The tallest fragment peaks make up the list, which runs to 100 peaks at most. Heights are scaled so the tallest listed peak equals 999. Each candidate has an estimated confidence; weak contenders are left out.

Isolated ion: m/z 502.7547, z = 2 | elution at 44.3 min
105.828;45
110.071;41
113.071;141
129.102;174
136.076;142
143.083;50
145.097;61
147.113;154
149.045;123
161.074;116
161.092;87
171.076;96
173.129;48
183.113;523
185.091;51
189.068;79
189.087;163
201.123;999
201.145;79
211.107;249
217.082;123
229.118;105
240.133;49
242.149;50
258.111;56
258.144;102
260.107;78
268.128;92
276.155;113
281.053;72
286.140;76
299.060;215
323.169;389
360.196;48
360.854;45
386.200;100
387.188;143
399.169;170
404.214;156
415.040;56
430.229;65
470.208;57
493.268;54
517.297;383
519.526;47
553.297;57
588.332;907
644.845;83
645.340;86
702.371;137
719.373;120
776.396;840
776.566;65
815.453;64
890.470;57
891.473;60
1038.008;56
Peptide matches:
- EVGMALQEK - almost certain, 99%
Chemical formula: C42H73N11O15S
Calculated monoisotopic mass: 1003.5008 Da
Bond coverage: 7 of 8
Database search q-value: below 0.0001
Source protein: aldose reductase (Akr1b1, G3HH30)
Order not shown by the fragments: E1-V2
Peak identities: a(2) 201.123 | y(5) 588.332 | y(7) 776.396 | y(4) 517.297 | b(2)-H2O 211.107 | y(1)-H2O 129.102 | b(4)-H2O 399.169 | y(3) 404.214 | y(1) 147.113 | y(3)-NH3 387.188 | y(6) 719.373 | internal-GM-CO 161.074 | y(2) 276.155 | b(2) 229.118 | a(3) 258.144 | y(3)-H2O 386.200 | b(3)-H2O 268.128 | internal-GM 189.068 | internal-GMA 260.107 | b(3) 286.140 | b(5)-H2O 470.208 | internal-LQ 242.149

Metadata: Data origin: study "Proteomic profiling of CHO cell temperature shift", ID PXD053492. The sample under study is from Cricetulus griseus. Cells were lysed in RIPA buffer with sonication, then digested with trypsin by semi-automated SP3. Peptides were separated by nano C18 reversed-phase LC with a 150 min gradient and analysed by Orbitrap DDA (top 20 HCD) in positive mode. Sample details: strain: CHO-K1 (monoclonal antibody producing); material: cells; medium: SFM-II; treatment: 37 °C (no shift). Digestion: trypsin. Instrument: Orbitrap Eclipse; fragmentation: HCD.